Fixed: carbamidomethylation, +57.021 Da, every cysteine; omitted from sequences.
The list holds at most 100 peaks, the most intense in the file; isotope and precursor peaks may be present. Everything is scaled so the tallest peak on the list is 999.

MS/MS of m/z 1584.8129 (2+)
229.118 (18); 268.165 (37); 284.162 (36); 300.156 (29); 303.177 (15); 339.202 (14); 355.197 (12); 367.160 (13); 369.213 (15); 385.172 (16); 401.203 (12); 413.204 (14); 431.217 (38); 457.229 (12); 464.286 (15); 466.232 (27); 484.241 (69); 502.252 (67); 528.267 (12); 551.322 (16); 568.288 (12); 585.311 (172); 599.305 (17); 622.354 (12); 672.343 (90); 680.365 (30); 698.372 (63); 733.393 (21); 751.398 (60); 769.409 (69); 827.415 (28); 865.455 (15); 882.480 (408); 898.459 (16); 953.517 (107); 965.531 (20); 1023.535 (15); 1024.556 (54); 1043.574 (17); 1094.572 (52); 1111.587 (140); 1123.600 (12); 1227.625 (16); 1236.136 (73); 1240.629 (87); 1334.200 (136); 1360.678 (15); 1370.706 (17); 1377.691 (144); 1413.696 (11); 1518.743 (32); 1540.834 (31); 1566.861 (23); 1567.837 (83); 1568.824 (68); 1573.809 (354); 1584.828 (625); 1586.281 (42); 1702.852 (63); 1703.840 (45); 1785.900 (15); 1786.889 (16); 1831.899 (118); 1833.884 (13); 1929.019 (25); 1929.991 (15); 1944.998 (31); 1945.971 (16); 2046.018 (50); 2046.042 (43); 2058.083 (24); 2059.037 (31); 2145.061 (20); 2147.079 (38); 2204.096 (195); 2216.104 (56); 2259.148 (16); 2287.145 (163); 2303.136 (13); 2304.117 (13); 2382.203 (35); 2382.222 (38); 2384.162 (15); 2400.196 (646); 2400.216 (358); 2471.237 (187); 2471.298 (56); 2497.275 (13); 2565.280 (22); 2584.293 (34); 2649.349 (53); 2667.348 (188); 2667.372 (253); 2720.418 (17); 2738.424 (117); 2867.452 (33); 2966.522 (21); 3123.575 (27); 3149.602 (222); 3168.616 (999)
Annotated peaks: 229.118 is VE internal; 268.165 is APV internal; 284.162 is b3-18; 300.156 is VEA internal; 303.177 is y2; 339.202 is APVA internal; 355.197 is PVGT internal; 369.213 is APLS internal; 401.203 is TVEA internal; 413.204 is b4-18; 431.217 is b4; 464.286 is PVAPV internal; 484.241 is b5-18; 502.252 is b5; 568.288 is y5-17; 585.311 is y5; 599.305 is b6; 672.343 is y6; 680.365 is b7-18; 698.372 is b7; 751.398 is b8-18; 769.409 is b8; 865.455 is y8-17; 882.480 is y8; 953.517 is y9; 965.531 is b10; 1024.556 is y10; 1111.587 is y11; 1123.600 is b12; 1227.625 is y24-17^2; 1236.136 is y24^2; 1240.629 is y12; 1334.200 is y26^2; 1377.691 is y13; 1573.809 is y15; 1702.852 is y16; 1831.899 is y17; 1944.998 is y18; 2046.018 is y19; 2145.061 is b21; 2147.079 is y20; 2204.096 is y21; 2216.104 is b22; 2259.148 is a23; 2287.145 is b23; 2382.203 is y23-18; 2400.216 is y23; 2471.237 is y24; 2497.275 is b25; 2584.293 is b26; 2649.349 is y26-18; 2667.372 is y26; 2867.452 is y28; 2966.522 is y29; 3168.616 is precursor
Leading candidate: TTVEAPVAPVGTTIEEPVHESAAPLSPGQQR, near certain
Modifications: none | Formula: C137H222N38O48 | Calculated monoisotopic mass: 3167.6099 Da | Precursor error: +0.4 ppm | Cleavages seen: 23 of 30 | Organism: Streptomyces rimosus | Observed mass: 3167.611 Da | Residues whose order the peaks leave open: P9-V10, P17-V18, P24-L25, P27-Q29, Q30-R31

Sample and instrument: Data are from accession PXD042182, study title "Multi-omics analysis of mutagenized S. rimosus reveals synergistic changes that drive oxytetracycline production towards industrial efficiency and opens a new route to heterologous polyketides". Organism: Streptomyces rimosus subsp. rimosus. The digestion used trypsin. Tandem mass spectra were obtained on Q Exactive HF. Note that fragments of known charge are reported as if singly charged.